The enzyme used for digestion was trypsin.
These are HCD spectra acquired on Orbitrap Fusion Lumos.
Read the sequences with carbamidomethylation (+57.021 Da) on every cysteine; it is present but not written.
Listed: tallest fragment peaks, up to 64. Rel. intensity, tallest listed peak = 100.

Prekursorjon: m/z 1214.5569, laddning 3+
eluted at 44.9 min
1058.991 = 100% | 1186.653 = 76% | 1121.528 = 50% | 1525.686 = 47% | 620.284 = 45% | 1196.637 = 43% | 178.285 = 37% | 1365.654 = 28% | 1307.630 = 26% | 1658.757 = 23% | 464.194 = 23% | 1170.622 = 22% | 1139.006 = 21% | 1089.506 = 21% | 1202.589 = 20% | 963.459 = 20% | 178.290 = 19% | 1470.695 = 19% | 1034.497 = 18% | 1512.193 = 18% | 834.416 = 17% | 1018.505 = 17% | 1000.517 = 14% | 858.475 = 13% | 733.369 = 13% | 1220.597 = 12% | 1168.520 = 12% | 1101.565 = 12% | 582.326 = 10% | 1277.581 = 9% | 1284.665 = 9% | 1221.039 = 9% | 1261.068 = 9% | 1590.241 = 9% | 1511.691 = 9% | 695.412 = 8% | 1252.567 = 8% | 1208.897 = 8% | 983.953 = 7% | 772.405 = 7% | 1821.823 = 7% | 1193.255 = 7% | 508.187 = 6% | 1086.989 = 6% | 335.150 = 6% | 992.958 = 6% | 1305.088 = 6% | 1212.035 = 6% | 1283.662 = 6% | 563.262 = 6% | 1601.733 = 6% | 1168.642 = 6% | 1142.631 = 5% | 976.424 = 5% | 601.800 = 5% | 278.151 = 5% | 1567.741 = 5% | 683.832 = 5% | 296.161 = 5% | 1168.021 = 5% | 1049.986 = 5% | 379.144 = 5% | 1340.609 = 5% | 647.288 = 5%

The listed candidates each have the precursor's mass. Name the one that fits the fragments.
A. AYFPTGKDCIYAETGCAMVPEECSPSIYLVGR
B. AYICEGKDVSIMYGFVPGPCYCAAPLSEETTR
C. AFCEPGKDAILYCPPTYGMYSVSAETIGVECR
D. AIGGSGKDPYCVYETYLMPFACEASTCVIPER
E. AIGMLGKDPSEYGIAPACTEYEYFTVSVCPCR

Candidate C. Matched b and y fragment ions: 0 for A, 1 for B, 29 for C, 0 for D and 3 for E.

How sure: 99%
Fragment annotation:
m/z 278.151: int. PPT-H2O
m/z 296.161: int. PPT
m/z 335.150: y2
m/z 379.144: b3
m/z 464.194: y3
m/z 508.187: b4
m/z 563.262: y4
m/z 582.326: int. PGKDAI
m/z 601.800: b11^2
m/z 620.284: y5
m/z 647.288: int. PPTYGM
m/z 733.369: y6
m/z 834.416: y7
m/z 963.459: y8
m/z 976.424: b9
m/z 1034.497: y9
m/z 1049.986: y19-H2O^2
m/z 1058.991: y19^2
m/z 1089.506: b10
m/z 1121.528: y10
m/z 1139.006: y20^2
m/z 1168.021: b20^2
m/z 1168.520: b20^2 isotope
m/z 1202.589: b11
m/z 1212.035: y21-NH3^2
m/z 1220.597: y11
m/z 1252.567: b22-NH3^2
m/z 1261.068: b22^2
m/z 1307.630: y12
m/z 1365.654: b12
m/z 1470.695: y13
m/z 1511.691: b27^2
m/z 1512.193: b27^2 isotope
m/z 1525.686: b13
m/z 1567.741: y28^2
m/z 1601.733: y14
m/z 1658.757: y15
m/z 1821.823: y16